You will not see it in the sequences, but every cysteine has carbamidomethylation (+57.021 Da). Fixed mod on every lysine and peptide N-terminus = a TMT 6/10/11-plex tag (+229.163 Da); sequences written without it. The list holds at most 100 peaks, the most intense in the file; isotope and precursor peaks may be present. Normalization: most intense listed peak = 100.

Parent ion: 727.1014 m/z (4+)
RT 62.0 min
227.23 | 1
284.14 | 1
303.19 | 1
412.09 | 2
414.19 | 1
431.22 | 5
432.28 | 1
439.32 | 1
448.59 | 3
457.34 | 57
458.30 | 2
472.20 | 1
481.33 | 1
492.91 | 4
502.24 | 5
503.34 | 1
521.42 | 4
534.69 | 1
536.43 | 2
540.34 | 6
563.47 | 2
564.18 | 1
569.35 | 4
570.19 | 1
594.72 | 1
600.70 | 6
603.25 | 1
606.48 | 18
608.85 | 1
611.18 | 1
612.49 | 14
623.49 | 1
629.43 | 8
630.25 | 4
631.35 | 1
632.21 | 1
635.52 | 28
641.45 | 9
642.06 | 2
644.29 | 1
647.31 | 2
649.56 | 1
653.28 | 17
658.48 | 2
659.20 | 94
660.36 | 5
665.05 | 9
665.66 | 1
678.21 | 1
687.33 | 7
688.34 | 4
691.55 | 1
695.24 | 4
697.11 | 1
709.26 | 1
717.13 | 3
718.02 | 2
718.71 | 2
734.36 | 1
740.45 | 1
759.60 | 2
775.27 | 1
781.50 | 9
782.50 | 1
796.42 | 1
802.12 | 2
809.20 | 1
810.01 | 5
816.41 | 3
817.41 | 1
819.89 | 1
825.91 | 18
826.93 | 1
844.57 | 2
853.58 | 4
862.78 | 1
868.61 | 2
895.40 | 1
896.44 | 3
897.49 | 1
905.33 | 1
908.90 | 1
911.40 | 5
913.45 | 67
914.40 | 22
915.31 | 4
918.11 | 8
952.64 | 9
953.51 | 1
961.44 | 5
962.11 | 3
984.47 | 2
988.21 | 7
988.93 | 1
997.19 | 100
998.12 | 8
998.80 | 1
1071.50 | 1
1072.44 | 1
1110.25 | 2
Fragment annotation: [(431.22, "y3 +QQR"), (502.24, "y4 +A"), (687.33, "y6 +GQ"), (816.41, "y7 +E"), (913.45, "y8 +P"), (457.34, "y8(2+)"), (492.91, "y9(2+) +A"), (600.70, "y11(2+) +ES"), (781.50, "b10(2+)"), (810.01, "b11(2+) +G"), (853.58, "b12(2+) +S"), (918.11, "b13(2+) +E"), (997.19, "b15(2+) +SA"), (896.44, "y8-17"), (635.52, "y12-18(2+)"), (952.64, "b14-18(2+)"), (432.28, "y3 M+1"), (503.34, "y4 M+1"), (817.41, "y7 M+1"), (897.49, "y8-17 M+1"), (914.40, "y8 M+1")]
Proposed sequence: QNSESGEKNEGSESAPEGQAQQR (prob. 0.99)
Formula: C110[13C]8H191N35[15N]2O48; Theoretical neutral mass: 2904.3851 Da; Explained intensity: 52%; Bonds covered: 10 of 22; Order not fixed by the main ion series: Q1-E10, G18-Q19, Q21-R23

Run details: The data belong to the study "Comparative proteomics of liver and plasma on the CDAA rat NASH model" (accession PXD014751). Sample species: Rattus norvegicus. Experimental condition: strain: Han Wistar (RjHan:WI); time: 12 weeks on diet; diet: CDAA and CSAA animals mixed in one TMT plex. Peptides were produced with trypsin as the protease. Tandem mass spectra were obtained on Orbitrap Fusion Lumos by means of CID fragmentation. Fragment m/z values are accurate only to about 0.5.